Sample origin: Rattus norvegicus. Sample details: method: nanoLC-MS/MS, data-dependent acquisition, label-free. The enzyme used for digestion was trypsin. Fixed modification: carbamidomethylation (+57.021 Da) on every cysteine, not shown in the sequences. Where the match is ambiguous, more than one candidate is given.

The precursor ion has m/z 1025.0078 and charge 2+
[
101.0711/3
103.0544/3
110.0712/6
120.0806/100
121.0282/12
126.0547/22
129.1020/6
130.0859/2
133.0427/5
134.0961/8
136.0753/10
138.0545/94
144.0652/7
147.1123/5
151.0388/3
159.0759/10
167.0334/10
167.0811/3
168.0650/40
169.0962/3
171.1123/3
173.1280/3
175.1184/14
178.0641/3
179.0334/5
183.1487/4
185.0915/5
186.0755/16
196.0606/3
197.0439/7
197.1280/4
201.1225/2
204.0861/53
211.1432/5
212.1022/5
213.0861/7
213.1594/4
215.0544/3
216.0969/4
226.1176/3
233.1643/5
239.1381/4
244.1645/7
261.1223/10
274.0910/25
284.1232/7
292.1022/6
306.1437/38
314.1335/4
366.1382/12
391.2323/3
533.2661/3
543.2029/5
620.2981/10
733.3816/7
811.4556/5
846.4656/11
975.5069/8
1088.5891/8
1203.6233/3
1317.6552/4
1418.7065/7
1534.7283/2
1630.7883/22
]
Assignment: TGFIPDTNDLELLSSGVDR (99%)
Elemental formula: C88H141N23O33
Precursor error: -2.5 ppm
Bond coverage: 13 of 18
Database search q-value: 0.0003
Species: Rattus norvegicus
Peak assignments:
immonium F: 120.0806
b2: 159.0759
y1: 175.1184
b3: 306.1437
int PDT: 314.1335
y5: 533.2661
int PDTND: 543.2029
y6: 620.2981
y7: 733.3816
y8: 846.4656
y9: 975.5069
y10: 1088.5891
y11: 1203.6233
y12: 1317.6552
y13: 1418.7065
y15: 1630.7883